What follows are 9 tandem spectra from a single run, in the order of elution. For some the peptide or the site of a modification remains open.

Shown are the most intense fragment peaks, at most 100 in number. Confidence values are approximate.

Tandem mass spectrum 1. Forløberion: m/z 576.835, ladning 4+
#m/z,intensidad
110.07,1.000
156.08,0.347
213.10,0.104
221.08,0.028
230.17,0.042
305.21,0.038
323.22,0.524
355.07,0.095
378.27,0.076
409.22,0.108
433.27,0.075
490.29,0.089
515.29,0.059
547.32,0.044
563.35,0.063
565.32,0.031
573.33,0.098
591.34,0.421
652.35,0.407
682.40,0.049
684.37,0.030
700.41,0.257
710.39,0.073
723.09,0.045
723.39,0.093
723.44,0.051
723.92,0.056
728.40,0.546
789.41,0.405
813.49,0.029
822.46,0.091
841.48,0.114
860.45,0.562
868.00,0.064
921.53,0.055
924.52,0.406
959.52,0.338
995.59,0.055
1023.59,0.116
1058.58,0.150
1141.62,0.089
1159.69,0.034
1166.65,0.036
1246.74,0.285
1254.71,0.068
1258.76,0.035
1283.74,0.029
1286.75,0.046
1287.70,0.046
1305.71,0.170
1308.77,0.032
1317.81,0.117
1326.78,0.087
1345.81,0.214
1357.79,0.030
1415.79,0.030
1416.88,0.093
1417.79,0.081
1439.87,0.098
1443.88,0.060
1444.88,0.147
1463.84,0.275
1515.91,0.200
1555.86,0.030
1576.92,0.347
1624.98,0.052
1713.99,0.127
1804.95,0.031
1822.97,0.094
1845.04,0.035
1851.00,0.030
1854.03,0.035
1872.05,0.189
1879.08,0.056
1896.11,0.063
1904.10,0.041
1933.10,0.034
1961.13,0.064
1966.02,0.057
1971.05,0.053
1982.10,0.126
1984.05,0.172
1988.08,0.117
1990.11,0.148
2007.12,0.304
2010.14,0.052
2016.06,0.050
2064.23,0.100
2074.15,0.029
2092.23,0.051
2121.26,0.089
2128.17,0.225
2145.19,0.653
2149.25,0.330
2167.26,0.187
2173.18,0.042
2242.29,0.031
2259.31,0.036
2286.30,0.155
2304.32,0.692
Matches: not identified

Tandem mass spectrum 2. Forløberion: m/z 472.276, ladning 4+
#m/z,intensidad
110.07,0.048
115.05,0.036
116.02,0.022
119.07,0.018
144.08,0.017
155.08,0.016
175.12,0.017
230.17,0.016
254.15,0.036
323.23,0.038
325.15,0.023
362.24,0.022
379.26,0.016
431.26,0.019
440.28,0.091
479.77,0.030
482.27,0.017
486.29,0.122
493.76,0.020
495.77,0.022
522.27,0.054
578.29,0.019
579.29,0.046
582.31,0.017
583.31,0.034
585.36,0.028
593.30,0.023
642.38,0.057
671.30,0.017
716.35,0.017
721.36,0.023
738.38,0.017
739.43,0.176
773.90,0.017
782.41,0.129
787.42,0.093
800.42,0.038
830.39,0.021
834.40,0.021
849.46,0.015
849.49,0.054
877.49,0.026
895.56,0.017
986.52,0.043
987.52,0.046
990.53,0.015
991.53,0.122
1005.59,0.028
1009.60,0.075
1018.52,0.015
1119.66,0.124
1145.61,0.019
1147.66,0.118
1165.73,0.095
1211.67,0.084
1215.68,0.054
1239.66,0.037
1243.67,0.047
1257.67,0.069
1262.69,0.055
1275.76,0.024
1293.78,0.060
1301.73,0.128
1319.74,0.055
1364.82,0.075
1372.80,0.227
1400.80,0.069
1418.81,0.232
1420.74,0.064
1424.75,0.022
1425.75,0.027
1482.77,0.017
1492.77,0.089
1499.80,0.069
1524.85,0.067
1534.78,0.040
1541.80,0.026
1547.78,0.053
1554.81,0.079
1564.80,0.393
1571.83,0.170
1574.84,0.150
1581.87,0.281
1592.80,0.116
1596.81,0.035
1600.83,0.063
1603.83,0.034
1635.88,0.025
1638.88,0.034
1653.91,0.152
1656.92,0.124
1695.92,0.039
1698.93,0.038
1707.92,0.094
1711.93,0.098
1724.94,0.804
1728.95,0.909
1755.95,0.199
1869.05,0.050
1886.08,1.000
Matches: unidentified

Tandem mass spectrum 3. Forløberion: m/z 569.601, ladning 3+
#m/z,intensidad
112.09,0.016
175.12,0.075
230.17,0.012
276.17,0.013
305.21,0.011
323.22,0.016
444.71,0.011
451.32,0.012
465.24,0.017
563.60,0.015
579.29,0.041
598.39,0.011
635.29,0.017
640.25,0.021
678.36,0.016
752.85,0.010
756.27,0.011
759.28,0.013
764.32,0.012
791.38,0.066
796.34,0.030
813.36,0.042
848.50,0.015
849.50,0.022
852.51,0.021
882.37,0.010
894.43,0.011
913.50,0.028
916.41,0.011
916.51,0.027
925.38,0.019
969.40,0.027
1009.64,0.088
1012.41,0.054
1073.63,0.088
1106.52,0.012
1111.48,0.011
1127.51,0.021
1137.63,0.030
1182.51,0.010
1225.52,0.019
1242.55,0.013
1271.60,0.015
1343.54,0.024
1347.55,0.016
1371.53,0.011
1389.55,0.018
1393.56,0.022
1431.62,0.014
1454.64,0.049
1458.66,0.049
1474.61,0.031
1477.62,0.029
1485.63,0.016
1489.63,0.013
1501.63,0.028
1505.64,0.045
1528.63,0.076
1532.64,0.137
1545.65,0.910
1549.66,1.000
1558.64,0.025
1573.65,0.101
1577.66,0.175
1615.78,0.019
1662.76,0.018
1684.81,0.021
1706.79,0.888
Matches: unassigned

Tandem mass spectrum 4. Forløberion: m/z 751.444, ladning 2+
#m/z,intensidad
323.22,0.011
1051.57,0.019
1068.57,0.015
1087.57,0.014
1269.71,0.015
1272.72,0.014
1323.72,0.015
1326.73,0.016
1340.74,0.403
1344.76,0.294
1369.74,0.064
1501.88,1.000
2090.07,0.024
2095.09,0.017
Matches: not identified

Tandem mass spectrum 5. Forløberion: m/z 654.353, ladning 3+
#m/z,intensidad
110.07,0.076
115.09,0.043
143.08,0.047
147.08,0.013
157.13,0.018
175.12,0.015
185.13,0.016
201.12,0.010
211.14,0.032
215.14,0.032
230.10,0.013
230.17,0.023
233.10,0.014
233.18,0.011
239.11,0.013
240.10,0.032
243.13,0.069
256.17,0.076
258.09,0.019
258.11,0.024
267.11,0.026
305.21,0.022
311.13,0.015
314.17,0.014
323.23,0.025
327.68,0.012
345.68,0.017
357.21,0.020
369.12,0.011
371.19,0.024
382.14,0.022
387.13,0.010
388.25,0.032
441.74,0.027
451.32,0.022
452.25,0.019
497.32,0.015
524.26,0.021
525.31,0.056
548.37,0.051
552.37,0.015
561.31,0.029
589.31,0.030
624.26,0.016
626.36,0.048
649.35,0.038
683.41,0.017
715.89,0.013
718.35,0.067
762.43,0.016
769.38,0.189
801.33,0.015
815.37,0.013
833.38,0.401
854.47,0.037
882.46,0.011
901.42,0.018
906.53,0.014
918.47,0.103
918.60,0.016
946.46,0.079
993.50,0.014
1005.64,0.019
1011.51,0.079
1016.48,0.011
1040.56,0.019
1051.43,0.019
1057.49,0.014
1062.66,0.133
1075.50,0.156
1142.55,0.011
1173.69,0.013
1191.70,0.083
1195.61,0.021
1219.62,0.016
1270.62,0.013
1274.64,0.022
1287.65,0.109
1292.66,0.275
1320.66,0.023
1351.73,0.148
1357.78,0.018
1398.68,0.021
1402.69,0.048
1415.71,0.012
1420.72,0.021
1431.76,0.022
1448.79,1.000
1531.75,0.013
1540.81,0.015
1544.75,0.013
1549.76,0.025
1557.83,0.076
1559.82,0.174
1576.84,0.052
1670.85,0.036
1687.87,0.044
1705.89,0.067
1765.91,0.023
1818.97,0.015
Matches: unassigned

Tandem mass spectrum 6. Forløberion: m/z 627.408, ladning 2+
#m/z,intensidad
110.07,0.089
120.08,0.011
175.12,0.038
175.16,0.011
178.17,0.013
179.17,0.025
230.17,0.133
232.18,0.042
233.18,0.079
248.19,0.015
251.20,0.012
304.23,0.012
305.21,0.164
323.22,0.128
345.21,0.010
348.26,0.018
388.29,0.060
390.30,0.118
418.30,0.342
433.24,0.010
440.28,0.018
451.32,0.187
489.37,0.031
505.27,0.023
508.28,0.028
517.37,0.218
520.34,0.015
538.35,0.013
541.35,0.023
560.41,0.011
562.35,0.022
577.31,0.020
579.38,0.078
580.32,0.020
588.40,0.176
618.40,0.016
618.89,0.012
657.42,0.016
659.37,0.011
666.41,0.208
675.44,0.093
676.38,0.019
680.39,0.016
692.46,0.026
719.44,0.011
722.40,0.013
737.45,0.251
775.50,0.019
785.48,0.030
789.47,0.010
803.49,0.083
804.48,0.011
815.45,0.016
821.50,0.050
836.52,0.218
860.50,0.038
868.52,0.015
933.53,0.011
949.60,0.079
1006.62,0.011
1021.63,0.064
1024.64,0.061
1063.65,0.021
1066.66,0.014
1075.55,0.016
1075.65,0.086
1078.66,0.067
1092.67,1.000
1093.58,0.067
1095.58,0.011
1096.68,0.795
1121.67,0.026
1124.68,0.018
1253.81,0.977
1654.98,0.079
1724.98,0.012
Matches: none found

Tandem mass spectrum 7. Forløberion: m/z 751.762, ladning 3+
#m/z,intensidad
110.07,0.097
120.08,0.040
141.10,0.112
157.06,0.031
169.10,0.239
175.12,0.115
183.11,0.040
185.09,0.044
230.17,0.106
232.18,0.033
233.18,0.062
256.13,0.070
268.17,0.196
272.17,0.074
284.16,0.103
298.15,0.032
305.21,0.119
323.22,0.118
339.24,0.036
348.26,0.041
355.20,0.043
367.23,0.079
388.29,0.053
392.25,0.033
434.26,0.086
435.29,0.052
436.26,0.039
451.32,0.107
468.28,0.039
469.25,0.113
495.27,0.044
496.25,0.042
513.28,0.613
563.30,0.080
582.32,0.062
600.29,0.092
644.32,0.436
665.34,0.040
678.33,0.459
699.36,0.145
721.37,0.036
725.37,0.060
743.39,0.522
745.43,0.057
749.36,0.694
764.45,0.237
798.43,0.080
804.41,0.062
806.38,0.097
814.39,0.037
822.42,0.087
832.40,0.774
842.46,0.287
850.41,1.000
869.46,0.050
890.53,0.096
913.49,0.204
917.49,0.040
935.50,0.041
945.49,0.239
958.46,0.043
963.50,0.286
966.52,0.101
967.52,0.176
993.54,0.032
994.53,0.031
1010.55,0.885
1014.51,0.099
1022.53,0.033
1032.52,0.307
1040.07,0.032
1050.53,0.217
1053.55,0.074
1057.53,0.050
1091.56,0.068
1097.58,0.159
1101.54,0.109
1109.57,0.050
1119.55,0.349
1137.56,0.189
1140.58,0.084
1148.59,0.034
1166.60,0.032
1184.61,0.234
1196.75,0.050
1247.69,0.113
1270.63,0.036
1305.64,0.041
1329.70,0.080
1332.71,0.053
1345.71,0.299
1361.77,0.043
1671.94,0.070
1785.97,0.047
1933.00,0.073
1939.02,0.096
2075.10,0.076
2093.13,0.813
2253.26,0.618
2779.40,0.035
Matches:
- (+304.21)-MNSSFSVK(+304.21)PSEK(+304.21): 45%
Matched peaks:
m/z 120.08: F immonium
m/z 305.21: intact tag
m/z 436.26: b1
m/z 451.32: y1
m/z 745.43: b8^2
m/z 764.45: y4
m/z 958.46: b6
m/z 1057.53: b7
m/z 1196.75: y5
m/z 2253.26: prec

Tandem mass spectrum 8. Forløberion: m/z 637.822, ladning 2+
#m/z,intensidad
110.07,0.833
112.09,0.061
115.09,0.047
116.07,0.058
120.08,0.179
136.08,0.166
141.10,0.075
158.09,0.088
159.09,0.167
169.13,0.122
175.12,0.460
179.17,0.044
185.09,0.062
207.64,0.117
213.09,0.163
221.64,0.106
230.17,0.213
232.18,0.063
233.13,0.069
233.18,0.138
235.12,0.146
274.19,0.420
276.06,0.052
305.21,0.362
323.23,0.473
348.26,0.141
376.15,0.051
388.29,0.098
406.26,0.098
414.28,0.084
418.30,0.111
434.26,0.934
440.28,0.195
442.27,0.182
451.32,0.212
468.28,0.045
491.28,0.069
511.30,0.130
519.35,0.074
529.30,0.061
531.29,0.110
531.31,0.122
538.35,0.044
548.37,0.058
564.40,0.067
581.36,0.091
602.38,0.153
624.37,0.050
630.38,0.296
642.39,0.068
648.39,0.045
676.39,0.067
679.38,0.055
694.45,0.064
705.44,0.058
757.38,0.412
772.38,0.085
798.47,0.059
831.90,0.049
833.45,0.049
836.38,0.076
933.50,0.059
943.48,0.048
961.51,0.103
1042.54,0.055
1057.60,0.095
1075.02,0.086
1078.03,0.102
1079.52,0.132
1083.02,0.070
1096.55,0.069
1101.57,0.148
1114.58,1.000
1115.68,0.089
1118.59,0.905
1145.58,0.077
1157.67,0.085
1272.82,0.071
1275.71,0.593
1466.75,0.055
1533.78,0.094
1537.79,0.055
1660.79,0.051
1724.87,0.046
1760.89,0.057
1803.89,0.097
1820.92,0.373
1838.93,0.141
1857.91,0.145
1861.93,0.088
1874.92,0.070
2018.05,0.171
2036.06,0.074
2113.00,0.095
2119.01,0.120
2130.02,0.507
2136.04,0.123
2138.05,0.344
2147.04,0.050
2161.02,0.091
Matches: no reliable match

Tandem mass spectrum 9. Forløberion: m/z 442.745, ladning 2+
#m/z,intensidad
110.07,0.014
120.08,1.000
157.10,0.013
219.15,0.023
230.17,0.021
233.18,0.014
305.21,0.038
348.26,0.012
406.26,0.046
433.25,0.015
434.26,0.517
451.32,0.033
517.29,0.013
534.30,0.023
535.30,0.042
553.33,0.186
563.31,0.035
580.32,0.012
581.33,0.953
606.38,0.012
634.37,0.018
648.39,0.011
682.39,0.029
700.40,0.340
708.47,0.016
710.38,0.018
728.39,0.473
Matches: no reliable match

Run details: Organism: Rattus norvegicus. The sample: material: hippocampus; time: aged (70 weeks old at start); tmt mix: ethanol gavage and water gavage rats; fraction: 15. Protease: trypsin. Acquisition was done on Q Exactive HF.